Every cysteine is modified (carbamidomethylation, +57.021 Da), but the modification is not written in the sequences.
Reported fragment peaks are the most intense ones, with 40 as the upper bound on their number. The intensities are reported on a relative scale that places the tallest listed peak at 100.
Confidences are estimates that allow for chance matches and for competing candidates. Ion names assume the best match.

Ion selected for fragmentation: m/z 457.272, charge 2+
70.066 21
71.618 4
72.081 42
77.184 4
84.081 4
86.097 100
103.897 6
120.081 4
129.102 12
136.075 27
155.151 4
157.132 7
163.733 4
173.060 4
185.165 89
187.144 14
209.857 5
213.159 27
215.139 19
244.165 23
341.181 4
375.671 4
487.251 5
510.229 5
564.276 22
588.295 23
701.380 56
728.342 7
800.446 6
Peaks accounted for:
86.097,imm. L/I
185.165,a2
701.380,y6
72.081,imm. V
213.159,b2
588.295,y5
244.165,y2
70.066,imm. P
215.139,internal IT
187.144,internal IT-CO
129.102,y1-H2O
800.446,y7
487.251,y4
341.181,y3-NH3
84.081,imm. K-NH3
Sequences that fit:
  LVITENPK (confidence 99%)
Calculated monoisotopic mass: 912.5280 Da
Matched intensity: 81%
Backbone bonds with an ion: 5 of 7
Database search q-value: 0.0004
Source protein: Uncharacterized protein (Fjoh_5038, A5F9T4)
Residues: 162-169
Taxon: Flavobacterium johnsoniae
Order not shown by the fragments: E5-N6, P7-K8

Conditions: Species of origin: Flavobacterium johnsoniae. The sample: strain: CJ1827 (streptomycin-resistant derivative of ATCC 17061); material: cell lysate; medium: Casitone Yeast Extract (CYE); extract: anti-GFP co-immunoprecipitation after DSSO cross-linking. Protease for the digest: trypsin. The experiment used Q Exactive Plus as its mass spectrometer. Fragment peaks have been charge-reduced to 1+ wherever their charge could be determined.